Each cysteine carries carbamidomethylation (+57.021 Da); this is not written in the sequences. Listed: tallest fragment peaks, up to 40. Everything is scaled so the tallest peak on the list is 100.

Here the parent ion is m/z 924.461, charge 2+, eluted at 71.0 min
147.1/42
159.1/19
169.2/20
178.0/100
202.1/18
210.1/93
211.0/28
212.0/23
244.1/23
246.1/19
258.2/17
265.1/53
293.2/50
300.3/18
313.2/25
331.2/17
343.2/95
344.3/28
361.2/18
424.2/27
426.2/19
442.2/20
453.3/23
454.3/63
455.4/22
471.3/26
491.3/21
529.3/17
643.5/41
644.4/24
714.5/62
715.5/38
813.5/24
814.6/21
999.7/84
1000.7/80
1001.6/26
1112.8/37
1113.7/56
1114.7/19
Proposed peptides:
1) YEENSLIWVAGDQPVK [firm, 99%]
Modified residues: none
Elemental formula: C84H126N20O27
Monoisotopic mass: 1846.9101 Da
Intensity explained: 39%
Bond coverage: 10 of 15
Precursor neutral mass: 1846.907 Da
Stretches of unproven order: Y1-E2, E3-L6, G11-D12
Assigned peaks:
m/z 343.2: y3
m/z 999.7: y9
m/z 714.5: y7
m/z 265.1: a2
m/z 293.2: b2
m/z 147.1: y1
m/z 643.5: y6
m/z 1112.8: y10
m/z 471.3: y4
m/z 813.5: y8
m/z 453.3: y4-H2O
m/z 159.1: Imm-W
m/z 246.1: y2

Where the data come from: Proteolysis: trypsin. Fragmented using HCD. Fragment m/z values are accurate only to about 0.5.